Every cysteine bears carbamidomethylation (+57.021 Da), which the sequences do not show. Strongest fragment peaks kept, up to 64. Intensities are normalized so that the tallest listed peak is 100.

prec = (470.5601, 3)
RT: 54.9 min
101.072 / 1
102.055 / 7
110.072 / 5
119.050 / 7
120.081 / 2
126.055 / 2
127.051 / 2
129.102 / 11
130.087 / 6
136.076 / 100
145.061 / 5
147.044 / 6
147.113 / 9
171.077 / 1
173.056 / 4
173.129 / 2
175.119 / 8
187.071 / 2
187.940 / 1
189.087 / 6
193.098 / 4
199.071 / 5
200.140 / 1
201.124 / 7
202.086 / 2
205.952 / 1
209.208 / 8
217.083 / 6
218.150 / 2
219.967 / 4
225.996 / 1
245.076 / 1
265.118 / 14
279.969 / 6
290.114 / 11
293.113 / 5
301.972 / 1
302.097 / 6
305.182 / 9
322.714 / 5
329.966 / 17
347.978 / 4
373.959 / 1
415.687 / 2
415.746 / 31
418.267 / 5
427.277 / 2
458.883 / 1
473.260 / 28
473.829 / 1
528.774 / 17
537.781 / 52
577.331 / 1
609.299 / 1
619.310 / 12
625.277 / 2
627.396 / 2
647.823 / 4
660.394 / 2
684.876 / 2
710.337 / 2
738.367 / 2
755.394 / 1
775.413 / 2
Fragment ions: 175.119 [y1] | 322.714 [y5++] | 415.746 [y7++] | 473.260 [y8++] | 537.781 [y9++] | 619.310 [y10++] | 647.823 [y11++] | 173.056 [b2] | 427.277 [y3-NH3] | 627.396 [y5-NH3] | 528.774 [y9-H2O++] | 145.061 [a2] | 173.129 [int. SI-CO] | 187.071 [int. GE] | 189.087 [int. ES-CO] | 199.071 [int. ES-H2O] | 201.124 [int. SI] | 217.083 [int. ES] | 245.076 [int. ED] | 265.118 [int. YE-CO] | 293.113 [int. YE] | 302.097 [int. EDG] | 102.055 [imm E] | 136.076 [imm Y]
Candidate: DGYEDGESILRR (almost certain, 99%)
Elemental formula: C58H92N18O23; Monoisotopic mass: 1408.6583 Da; Precursor neutral mass: 1408.658 Da; Stretches of unproven order: G6-E7, S8-R11

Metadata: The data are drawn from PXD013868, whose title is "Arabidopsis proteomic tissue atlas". Species sampled: Arabidopsis thaliana. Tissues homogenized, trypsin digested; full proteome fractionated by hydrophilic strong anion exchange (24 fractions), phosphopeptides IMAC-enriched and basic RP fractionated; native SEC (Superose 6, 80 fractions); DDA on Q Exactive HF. Conditions of this sample: strain: Columbia-0; genotype: wild type. enzyme=trypsin. MS/MS on Q Exactive HF, fragmentation by HCD.